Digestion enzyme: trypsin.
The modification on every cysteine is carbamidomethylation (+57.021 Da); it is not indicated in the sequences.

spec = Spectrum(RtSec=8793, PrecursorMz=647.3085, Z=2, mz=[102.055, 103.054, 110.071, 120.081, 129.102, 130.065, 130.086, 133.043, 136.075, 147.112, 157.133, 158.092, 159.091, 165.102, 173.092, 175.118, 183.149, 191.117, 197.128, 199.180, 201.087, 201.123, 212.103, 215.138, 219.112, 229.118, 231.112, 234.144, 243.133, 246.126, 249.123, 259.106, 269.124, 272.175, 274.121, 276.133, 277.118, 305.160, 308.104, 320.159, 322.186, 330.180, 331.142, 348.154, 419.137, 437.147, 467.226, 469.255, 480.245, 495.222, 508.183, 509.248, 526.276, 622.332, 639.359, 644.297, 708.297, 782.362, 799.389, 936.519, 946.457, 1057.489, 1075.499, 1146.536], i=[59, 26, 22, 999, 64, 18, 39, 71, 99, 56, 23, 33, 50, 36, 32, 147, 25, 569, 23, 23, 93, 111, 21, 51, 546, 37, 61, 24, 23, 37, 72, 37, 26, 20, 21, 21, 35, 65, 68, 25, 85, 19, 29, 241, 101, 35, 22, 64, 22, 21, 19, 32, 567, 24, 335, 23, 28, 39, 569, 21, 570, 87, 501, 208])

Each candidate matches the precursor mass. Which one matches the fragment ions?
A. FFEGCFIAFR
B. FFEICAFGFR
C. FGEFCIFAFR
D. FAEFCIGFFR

The answer is D, FAEFCIGFFR. Matched ions (b and y): 3 for A, 4 for B, 3 for C and 12 for D.

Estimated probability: 99%
What each peak is: 175.118 y1 +R, 322.186 y2 +F, 469.255 y3 +F, 526.276 y4 +G, 639.359 y5 +I, 799.389 y6 +C, 946.457 y7 +F, 1075.499 y8 +E, 1146.536 y9 +A, 219.112 b2 +FA, 348.154 b3 +E, 495.222 b4 +F, 158.092 y1-NH3, 305.160 y2-NH3, 509.248 y4-NH3, 622.332 y5-NH3, 782.362 y6-NH3, 1057.489 y8-H2O, 191.117 a2, 320.159 a3, 467.226 a4, 173.092 internal AE-CO, 201.087 internal AE, 246.126 internal CI-CO, 249.123 internal EF-CO, 259.106 internal EF-H2O, 274.121 internal CI, 277.118 internal EF, 308.104 internal FC, 331.142 internal CIG, 419.137 internal EFC-H2O, 437.147 internal EFC, 508.183 internal AEFC, 102.055 immonium E, 120.081 immonium F, 133.043 immonium C(cam)